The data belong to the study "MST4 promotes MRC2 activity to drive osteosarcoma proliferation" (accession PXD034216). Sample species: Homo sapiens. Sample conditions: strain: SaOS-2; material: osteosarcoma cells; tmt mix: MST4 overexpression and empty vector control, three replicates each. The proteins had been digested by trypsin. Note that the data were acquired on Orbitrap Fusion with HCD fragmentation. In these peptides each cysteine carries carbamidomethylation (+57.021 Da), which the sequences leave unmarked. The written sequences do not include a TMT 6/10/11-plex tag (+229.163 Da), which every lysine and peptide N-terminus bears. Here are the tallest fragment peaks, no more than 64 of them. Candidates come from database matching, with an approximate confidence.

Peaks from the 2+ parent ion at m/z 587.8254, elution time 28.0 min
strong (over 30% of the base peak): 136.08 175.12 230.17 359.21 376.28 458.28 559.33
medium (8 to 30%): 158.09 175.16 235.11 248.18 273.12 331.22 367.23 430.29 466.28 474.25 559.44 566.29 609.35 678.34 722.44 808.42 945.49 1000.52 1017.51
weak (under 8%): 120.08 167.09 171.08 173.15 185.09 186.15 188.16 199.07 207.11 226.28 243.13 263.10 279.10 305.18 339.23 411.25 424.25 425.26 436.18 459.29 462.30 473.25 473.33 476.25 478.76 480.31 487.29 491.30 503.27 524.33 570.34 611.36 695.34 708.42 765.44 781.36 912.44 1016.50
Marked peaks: 175.12: y1; 566.29: y4; 695.34: y5; 808.42: y6; 367.23: b1; 480.31: b2; 609.35: b3; 722.44: b4; 1000.52: b6; 158.09: y1-NH3; 273.12: y2-NH3; 436.18: y3-NH3; 462.30: b2-H2O; 339.23: a1; 136.08: Imm-Y; 230.17: cleaved tag
Peptide call: HLELYDR (0.99)
Mods: only the fixed ones
Chemical formula: C50[13C]4H84N13[15N]O15
Precursor error: +1.5 ppm
Bonds covered: 5 of 6
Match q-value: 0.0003
Organism: Homo sapiens
Observed mass: 1173.636 Da
Order not fixed by the main ion series: Y5-D6